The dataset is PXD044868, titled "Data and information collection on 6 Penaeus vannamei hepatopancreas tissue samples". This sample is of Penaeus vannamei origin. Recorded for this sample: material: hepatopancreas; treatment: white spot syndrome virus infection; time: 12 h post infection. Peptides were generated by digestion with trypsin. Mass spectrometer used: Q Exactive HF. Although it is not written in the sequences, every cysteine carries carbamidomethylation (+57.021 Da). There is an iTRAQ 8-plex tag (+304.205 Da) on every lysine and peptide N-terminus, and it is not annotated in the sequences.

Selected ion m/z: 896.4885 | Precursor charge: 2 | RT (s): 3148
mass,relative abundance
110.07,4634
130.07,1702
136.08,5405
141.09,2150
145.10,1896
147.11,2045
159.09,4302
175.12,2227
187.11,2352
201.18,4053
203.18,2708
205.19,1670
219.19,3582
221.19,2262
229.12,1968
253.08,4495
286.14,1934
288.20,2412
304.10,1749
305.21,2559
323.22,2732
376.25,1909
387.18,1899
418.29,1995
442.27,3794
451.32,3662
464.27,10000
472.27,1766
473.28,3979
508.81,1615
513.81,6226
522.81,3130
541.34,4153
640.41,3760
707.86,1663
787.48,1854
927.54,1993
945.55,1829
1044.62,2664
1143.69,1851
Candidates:
1) HVVFGTVVEGMDVV (0.99)
Elemental formula: C74[13C]7H130N19[15N]O23S
Monoisotopic mass: 1790.9544 Da
Precursor mass error: +4.5 ppm
Cleavages seen: 7 of 13
Annotated peaks:
- b1, 442.27
- b2, 541.34
- b3, 640.41
- b4, 787.48
- b6, 945.55
- b7, 1044.62
- b7++, 522.81
- b8, 1143.69
- b6-H2O, 927.54
- b7-H2O++, 513.81
- internal VEG, 286.14
- internal GMD, 304.10
- imm. H, 110.07